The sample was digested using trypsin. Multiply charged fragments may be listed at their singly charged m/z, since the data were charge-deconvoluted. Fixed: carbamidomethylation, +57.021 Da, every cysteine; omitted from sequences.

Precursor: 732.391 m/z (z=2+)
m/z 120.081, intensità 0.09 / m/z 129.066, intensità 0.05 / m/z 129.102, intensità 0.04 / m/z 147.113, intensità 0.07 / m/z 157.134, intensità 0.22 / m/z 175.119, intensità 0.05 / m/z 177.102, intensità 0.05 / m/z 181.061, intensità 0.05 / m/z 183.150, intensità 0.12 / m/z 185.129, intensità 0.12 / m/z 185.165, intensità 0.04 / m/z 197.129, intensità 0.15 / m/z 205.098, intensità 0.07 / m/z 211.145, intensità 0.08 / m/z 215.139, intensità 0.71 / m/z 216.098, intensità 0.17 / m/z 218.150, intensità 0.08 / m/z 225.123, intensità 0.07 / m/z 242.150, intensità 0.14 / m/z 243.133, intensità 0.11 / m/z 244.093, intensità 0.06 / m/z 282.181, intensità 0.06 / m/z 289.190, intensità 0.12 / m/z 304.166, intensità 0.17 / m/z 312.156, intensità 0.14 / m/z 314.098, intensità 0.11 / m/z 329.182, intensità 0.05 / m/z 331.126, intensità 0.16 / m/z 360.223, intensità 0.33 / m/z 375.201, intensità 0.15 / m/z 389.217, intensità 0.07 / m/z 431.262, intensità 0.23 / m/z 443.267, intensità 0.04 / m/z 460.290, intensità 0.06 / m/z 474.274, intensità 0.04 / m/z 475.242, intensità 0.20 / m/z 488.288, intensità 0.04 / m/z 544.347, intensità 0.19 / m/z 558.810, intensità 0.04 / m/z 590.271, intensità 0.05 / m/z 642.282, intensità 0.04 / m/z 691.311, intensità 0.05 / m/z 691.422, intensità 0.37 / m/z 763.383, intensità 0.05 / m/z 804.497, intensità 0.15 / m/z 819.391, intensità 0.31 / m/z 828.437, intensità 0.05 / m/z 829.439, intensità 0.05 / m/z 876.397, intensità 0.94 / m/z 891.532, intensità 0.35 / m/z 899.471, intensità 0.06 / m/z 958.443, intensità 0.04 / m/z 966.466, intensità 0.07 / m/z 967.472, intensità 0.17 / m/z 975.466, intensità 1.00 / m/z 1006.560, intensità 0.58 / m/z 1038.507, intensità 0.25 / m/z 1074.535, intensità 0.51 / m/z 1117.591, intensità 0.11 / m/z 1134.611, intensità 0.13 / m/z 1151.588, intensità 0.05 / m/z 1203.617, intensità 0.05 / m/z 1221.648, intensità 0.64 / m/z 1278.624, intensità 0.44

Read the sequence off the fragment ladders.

With a charge of 2+, the precursor at m/z 732.391 amounts to 1462.767 Da as a neutral molecule.

The y ions, taken from the C-terminus, build up from water plus a proton (19.018):
y1 147.113: +128.095 = K
y2 218.150: +71.037 = A
y3 289.190: +71.040 = A
y4 360.223: +71.033 = A
y5 431.262: +71.039 = A
y6 544.347: +113.085 = L/I
y7 691.422: +147.075 = F
y8 804.497: +113.075 = L/I
y9 891.532: +87.035 = S
y10 1006.560: +115.028 = D
y11 1134.611: +128.051 = Q
y12 1221.648: +87.037 = S
From the last y ion up to MH+: 242.13 = a gap (could be E + L/I, or K + N, in either order)

Sequence with mass gaps: [242.13]SQDSLFLAAAAK. Each L may be isoleucine.

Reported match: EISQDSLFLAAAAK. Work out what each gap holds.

EI accounts for the 242.13 gap (calc. 242.127).
The whole peptide comes to 1462.767 Da, against 1462.767 measured.

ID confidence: 0.99
Fragment annotation: 147.11 y1, 218.15 y2, 289.19 y3, 360.22 y4, 431.26 y5, 544.35 y6, 691.42 y7, 804.50 y8, 891.53 y9, 1006.56 y10, 1134.61 y11, 1221.65 y12, 243.13 b2, 129.10 y1-H2O, 1117.59 y11-NH3, 558.81 y11-H2O^2+, 225.12 b2-H2O, 312.16 b3-H2O, 642.28 b6-H2O, 215.14 a2, 157.13 int LA-CO, 185.13 int LA, 216.10 int SQ, 244.09 int QD, 329.18 int ISQ, 331.13 int SQD, 120.08 imm. F